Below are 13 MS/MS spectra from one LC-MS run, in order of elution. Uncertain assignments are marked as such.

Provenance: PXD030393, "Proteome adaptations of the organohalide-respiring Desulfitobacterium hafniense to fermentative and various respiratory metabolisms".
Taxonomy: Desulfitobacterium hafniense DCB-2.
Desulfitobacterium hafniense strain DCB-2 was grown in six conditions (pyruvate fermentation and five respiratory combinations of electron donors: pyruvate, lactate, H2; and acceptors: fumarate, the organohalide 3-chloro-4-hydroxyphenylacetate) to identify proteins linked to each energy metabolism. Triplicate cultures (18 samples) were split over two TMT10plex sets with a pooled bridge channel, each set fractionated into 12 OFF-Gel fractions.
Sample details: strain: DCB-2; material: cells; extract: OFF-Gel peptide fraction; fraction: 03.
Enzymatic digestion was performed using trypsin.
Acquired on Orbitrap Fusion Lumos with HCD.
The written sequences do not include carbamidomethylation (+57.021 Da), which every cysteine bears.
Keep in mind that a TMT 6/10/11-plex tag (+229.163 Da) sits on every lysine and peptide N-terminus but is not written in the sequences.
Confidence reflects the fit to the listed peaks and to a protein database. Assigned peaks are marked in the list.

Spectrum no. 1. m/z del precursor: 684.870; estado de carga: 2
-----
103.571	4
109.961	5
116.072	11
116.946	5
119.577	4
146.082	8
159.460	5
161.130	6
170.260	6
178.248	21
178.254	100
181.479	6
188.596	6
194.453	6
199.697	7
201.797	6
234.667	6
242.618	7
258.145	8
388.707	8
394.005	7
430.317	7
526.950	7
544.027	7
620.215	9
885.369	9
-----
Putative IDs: no reliable match

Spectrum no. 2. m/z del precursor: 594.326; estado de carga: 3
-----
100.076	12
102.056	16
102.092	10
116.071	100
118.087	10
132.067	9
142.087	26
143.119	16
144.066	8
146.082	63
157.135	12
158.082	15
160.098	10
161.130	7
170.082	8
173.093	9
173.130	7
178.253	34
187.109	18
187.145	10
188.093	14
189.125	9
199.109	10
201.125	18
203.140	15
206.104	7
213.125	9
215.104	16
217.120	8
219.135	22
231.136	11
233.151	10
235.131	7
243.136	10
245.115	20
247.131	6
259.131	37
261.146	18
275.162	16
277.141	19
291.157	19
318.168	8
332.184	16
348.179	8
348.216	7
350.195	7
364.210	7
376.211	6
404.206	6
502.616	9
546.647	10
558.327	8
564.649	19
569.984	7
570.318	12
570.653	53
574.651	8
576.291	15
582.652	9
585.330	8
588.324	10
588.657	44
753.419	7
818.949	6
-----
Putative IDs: no peptide assigned

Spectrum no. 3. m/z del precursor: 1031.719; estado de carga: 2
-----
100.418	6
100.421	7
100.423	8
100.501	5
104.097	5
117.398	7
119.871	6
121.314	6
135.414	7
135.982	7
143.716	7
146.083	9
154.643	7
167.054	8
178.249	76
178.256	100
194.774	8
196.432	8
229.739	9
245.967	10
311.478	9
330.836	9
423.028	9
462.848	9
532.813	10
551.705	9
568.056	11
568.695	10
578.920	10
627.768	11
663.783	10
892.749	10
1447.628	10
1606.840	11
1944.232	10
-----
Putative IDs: not identified

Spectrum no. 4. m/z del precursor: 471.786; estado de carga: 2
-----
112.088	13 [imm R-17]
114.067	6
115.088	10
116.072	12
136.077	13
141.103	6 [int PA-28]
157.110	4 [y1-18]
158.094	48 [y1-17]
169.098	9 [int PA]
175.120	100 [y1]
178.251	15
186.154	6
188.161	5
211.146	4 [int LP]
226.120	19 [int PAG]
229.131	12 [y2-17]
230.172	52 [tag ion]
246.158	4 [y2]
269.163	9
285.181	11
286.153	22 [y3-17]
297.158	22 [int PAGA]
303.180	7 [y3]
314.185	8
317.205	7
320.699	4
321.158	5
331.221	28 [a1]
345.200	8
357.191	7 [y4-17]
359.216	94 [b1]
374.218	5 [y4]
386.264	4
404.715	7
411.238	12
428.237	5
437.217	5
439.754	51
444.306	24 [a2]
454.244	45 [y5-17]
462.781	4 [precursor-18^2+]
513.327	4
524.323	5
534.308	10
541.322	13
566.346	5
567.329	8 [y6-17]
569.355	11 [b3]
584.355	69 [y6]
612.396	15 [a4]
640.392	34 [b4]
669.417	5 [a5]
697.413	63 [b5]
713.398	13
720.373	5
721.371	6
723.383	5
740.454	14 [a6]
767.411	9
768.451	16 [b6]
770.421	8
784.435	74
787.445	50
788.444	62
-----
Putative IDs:
  ELPAGAR (prob. 55%)

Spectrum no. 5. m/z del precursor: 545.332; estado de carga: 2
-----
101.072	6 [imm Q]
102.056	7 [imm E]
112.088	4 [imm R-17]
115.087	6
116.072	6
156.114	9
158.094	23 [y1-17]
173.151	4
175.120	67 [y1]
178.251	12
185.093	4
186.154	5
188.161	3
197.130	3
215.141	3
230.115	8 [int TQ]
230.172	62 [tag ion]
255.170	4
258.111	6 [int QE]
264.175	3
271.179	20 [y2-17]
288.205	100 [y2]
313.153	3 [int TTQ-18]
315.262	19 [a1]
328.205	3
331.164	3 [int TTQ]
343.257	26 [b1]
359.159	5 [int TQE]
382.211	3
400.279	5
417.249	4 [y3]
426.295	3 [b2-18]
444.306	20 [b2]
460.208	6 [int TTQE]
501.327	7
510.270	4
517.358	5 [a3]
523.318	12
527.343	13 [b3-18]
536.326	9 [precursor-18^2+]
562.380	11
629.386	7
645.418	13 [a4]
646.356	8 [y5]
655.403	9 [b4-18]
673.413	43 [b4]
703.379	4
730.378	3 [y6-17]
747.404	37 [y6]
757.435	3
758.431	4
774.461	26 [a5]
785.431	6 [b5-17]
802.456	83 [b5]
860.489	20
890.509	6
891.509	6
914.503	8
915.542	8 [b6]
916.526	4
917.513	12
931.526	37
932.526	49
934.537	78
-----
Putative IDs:
  LTTQELR (prob. 65%)

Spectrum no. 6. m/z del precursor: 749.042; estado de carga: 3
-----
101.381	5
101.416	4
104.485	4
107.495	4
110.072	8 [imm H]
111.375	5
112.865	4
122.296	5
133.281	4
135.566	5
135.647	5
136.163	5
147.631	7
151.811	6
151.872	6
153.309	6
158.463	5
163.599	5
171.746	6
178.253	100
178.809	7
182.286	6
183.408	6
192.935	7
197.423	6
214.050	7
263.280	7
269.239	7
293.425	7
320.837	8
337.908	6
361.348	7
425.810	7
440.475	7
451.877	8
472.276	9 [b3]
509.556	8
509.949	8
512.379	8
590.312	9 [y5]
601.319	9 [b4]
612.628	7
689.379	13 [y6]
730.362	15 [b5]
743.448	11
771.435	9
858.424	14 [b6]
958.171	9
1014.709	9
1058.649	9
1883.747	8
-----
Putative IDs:
  GANEEQM(ox)TEAIHVACAIR (prob. 90%)
Molecular formula: C89[13C]4H154N27[15N]O32S2 | Bond coverage: 6 of 17

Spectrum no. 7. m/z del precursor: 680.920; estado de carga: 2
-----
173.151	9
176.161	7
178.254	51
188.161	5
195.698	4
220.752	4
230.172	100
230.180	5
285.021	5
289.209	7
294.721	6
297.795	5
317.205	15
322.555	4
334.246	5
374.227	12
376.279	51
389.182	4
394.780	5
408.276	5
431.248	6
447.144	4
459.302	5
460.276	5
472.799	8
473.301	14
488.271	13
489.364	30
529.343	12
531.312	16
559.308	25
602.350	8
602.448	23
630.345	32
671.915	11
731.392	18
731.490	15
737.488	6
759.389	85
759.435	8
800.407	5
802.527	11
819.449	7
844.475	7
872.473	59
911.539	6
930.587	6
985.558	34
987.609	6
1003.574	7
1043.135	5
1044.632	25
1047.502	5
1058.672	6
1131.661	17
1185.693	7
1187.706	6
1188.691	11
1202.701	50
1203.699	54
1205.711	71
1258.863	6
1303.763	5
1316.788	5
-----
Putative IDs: no confident match

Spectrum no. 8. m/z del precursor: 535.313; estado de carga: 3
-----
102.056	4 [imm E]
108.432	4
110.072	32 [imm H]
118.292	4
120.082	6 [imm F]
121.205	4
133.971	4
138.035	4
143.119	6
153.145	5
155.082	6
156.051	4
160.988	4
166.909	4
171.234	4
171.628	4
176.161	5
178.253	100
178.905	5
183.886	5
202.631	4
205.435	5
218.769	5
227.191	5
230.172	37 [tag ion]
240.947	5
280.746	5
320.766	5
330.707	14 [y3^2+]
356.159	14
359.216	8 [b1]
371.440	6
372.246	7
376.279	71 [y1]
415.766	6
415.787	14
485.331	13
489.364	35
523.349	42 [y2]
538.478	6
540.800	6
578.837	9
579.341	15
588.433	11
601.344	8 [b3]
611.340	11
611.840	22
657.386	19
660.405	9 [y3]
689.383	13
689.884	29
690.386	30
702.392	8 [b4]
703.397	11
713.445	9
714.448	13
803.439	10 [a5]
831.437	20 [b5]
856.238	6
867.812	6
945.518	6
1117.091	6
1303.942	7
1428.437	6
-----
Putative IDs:
  EIETELHFK (prob. 95%)
Molecular formula: C68[13C]8H120N14[15N]2O21 | Bond coverage: 7 of 8

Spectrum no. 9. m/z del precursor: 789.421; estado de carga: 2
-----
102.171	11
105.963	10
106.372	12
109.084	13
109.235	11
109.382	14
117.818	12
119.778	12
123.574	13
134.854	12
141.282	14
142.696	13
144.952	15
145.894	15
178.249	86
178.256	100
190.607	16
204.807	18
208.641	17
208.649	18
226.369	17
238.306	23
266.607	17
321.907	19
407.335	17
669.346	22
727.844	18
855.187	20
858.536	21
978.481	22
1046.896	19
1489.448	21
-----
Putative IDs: unknown

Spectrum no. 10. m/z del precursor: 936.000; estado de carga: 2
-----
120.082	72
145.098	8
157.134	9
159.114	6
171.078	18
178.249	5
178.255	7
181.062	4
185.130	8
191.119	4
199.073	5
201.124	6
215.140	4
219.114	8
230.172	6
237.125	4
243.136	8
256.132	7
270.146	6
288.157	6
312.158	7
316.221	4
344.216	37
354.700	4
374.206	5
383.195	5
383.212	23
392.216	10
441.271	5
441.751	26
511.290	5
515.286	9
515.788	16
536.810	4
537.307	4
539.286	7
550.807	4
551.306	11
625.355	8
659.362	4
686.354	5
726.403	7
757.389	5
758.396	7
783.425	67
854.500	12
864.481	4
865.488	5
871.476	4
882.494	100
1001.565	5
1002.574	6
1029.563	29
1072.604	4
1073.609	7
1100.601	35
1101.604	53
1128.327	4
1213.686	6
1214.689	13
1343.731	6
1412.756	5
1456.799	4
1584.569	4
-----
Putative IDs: unidentified

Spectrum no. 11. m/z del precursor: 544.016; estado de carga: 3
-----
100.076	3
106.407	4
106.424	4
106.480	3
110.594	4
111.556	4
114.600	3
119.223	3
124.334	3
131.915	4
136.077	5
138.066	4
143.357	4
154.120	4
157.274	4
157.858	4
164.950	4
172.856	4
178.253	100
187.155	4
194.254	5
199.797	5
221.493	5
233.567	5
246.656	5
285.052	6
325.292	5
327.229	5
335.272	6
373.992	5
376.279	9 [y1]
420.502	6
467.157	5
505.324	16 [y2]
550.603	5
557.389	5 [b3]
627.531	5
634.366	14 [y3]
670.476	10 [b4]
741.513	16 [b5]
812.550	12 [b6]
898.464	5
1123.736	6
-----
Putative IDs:
  IITLAAALEEK (prob. 98%)
Molecular formula: C69[13C]8H134N14[15N]2O21 | Bond coverage: 7 of 10

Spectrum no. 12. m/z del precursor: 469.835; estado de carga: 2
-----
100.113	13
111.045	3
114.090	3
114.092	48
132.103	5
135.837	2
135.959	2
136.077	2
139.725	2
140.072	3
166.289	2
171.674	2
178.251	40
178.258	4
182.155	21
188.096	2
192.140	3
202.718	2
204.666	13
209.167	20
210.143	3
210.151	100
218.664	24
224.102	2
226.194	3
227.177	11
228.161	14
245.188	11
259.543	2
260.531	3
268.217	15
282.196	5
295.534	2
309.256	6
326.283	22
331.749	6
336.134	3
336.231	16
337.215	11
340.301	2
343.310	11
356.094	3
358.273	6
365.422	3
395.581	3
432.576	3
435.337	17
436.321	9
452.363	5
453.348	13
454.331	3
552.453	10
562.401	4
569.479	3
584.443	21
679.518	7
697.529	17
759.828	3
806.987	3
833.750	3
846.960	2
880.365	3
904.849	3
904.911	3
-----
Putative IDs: unknown

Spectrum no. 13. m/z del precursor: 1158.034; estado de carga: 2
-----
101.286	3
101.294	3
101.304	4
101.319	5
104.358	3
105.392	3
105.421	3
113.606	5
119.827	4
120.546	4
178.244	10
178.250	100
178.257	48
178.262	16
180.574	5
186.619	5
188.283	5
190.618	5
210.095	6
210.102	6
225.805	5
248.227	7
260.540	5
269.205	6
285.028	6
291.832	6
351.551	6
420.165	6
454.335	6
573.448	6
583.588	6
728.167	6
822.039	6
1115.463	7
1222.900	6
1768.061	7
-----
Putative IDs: not identified